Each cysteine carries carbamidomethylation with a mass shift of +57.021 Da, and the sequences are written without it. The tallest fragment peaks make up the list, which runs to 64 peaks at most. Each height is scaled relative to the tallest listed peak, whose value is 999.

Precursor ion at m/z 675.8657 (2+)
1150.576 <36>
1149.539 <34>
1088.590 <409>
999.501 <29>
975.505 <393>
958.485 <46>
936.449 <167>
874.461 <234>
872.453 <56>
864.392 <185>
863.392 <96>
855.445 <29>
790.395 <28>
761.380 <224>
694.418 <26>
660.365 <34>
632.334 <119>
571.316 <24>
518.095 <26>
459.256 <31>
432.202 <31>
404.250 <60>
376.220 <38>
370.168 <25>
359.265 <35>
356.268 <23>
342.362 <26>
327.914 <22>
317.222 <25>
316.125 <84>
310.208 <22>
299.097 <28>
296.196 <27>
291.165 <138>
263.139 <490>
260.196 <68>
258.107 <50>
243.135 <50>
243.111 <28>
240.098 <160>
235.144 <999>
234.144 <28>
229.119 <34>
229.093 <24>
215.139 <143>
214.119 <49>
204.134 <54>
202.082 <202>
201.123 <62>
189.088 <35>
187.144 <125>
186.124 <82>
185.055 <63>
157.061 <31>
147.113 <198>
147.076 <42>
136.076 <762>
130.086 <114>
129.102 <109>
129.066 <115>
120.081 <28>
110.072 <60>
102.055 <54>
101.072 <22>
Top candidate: YVLTLENNIGSK (prob. 99%)
PTMs: none; Error: -1.7 ppm; Intensity explained: 68%; Backbone bonds with an ion: 9 of 11; Protein: Titin isoform X1 (ttn.2, A0AC58GHF7); Taxon: Danio rerio; Precursor neutral mass: 1349.717 Da; Order taken from the database: Y1-V2
Annotation: 102.055 = imm(E) | 129.102 = y1-H2O | 130.086 = y1-NH3 | 136.076 = imm(Y) | 147.113 = y1 | 187.144 = internal LT-CO | 215.139 = internal LT | 229.093 = internal NN | 234.144 = y2 | 235.144 = a2 | 243.135 = internal LE | 263.139 = b2 | 291.165 = y3 | 376.220 = b3 | 404.250 = y4 | 459.256 = b4-H2O | 632.334 = y6 | 761.380 = y7 | 874.461 = y8 | 958.485 = y9-NH3 | 975.505 = y9 | 1088.590 = y10

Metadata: Sample source (organism): Danio rerio. Sample conditions: material: larval heads. For digestion, trypsin was used. The experiment used Q Exactive as its mass spectrometer. Charge deconvolution was applied to those fragments whose charge was readable.